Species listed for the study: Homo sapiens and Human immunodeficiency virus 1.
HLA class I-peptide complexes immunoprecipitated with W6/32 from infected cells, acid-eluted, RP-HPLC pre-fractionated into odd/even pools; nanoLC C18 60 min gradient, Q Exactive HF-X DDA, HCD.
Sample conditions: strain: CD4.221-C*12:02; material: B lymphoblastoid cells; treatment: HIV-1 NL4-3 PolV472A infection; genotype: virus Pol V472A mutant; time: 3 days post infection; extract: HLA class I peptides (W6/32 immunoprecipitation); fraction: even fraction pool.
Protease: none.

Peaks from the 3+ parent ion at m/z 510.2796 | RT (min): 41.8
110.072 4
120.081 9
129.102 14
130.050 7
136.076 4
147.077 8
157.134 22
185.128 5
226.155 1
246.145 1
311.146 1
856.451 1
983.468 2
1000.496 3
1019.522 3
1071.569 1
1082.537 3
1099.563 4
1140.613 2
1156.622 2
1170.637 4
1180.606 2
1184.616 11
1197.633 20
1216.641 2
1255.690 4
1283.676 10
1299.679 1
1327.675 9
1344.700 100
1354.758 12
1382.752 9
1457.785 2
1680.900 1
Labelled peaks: 120.081 is imm. F, 130.050 is y1-NH3, 147.077 is y1, 157.134 is a2, 185.128 is b2, 246.145 is y2, 856.451 is y7, 1140.613 is y10, 1156.622 is a11, 1180.606 is y11-NH3, 1184.616 is b11, 1197.633 is y11, 1255.690 is a12, 1283.676 is b12, 1327.675 is y12-NH3, 1344.700 is y12, 1354.758 is a13, 1382.752 is b13, 1457.785 is y13
Candidate peptides:
  AIFGGARPREEVVQ | secure
Modified residues: none
Formula: C67H109N21O20
Calculated mass: 1527.8158 Da
Precursor mass error: +0.8 ppm
Matched intensity: 83%
From protein: Eukaryotic translation initiation factor 4H (EIF4H, Q15056)
Residues: 231-244
Taxon: Homo sapiens